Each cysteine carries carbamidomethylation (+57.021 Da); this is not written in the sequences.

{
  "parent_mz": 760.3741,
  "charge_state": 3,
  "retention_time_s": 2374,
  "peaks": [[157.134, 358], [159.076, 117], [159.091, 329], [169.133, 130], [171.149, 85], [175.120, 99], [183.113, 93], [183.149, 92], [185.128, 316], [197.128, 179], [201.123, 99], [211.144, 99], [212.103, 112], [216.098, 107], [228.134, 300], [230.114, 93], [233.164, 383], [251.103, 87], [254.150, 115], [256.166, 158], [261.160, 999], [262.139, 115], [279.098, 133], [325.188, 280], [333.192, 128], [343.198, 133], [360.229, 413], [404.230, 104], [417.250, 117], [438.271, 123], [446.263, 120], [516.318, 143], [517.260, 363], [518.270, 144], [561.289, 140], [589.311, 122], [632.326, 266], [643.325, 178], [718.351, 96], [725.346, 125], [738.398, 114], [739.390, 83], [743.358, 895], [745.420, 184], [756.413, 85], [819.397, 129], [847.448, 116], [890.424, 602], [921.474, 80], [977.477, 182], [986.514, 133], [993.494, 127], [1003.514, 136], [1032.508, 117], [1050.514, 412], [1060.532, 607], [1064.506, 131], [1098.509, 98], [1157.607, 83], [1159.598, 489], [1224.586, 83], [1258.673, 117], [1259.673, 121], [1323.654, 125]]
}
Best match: AIASISAGNDESIGTM[Oxidation]IADAIDK
Reliability: very likely
Modified residues: oxidation on M16 | Chemical formula: C94H159N25O38S | Neutral mass: 2278.100 Da | Order not fixed by the main ion series: A1-I2, I5-I13, T15-I17, A20-I21, D22-K23
Interpreted peaks: a2 = 157.134 | b2 = 185.128 | internal-SAG = 216.098 | b3 = 256.166 | y2 = 262.139 | b4-H2O = 325.188 | b4 = 343.198 | b5-H2O = 438.271 | y4 = 446.263 | y5 = 561.289 | y6 = 632.326 | y10-CH4SO = 986.514 | y9 = 993.494 | y10-H2O = 1032.508 | y10 = 1050.514 | b12-H2O = 1098.509

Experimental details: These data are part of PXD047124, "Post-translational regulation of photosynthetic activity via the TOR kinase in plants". Source organism: Nicotiana benthamiana. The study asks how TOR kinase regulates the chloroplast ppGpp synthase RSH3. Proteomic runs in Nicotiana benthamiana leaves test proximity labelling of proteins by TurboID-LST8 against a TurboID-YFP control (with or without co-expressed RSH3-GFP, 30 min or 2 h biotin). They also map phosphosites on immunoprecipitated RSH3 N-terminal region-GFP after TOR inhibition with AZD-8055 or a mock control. The sample: material: leaf; treatment: biotin labelling; time: 30 min; extract: streptavidin enrichment of biotinylated proteins. Proteolytic enzyme: trypsin. The mass spectrometer used was Q Exactive, with HCD as the fragmentation method.